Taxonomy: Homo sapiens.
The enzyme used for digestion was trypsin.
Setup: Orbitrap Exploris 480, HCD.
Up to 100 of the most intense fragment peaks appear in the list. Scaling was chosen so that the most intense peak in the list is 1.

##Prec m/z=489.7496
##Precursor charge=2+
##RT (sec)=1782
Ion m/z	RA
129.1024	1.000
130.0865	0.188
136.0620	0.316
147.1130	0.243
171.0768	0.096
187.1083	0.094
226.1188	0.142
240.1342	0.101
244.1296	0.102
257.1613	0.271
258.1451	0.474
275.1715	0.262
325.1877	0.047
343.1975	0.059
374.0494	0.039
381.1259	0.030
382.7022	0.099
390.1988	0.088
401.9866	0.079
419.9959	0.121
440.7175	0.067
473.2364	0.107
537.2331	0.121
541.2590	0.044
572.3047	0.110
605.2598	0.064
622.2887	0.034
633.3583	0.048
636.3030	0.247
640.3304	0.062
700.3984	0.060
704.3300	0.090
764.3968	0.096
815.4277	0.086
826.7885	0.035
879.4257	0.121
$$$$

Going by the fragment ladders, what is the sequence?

The neutral mass is 977.485 Da for the 2+ precursor at m/z 489.7496.

The y series is read from the C-terminus and starts from water plus a proton (19.018):
y1 147.1130: +128.0952 = K
y2 275.1715: +128.0585 = Q
y3 390.1988: +115.0273 = D
y4 537.2331: +147.0343 = M(+15.99)
y5 636.3030: +99.0699 = V
y6 764.3968: +128.0938 = K
y7 879.4257: +115.0289 = D
The gap from the last y ion to the whole peptide (MH+) is 99.07, which corresponds to V

b ladder from the N-terminus, baseline proton = 1.007:
b 343.1975: +342.1902 = possibly R + W
b 704.3300: +361.1325 = a gap that this step does not resolve
MH+ - H2O - last b ion: 256.15 = possibly K + Q

The matching peptide is VDKVM(ox)DQK; 977.485 Da is its calculated mass.

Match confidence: confident
Peaks accounted for: 147.1130 -> y1, 275.1715 -> y2, 390.1988 -> y3, 537.2331 -> y4, 636.3030 -> y5, 764.3968 -> y6, 382.7022 -> y6^2, 879.4257 -> y7, 343.1975 -> b3, 704.3300 -> b6, 129.1024 -> y1-18, 130.0865 -> y1-17, 257.1613 -> y2-18, 258.1451 -> y2-17, 473.2364 -> y4-64, 572.3047 -> y5-64, 700.3984 -> y6-64, 815.4277 -> y7-64, 325.1877 -> b3-18, 640.3304 -> b6-64, 187.1083 -> a2, 244.1296 -> int DK